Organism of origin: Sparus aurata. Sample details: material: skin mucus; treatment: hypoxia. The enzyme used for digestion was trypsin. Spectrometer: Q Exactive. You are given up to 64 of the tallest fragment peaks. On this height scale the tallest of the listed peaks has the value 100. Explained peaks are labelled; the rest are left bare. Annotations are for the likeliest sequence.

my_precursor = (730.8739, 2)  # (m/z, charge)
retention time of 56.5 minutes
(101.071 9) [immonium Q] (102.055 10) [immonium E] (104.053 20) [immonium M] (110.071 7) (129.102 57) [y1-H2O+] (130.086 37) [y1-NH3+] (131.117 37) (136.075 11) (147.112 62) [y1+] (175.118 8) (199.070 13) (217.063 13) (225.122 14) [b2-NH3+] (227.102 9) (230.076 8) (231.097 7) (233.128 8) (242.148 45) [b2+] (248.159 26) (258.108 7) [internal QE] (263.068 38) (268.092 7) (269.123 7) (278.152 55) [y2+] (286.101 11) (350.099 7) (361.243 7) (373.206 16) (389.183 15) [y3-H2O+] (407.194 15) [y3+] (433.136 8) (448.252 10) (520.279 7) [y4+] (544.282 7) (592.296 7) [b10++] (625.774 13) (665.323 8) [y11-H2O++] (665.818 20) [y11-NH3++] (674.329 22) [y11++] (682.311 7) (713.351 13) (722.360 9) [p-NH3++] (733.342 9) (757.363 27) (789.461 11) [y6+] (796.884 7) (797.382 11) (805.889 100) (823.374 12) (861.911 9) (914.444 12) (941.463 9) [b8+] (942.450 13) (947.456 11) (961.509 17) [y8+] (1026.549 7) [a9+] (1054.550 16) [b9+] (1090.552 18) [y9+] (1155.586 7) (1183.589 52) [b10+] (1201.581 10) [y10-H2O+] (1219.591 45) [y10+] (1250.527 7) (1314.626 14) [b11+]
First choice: LQEEGDRLIEMK [99%]
Precursor mass error: -0.6 ppm | Explained intensity: 54% | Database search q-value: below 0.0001 | Taxon: Sparus aurata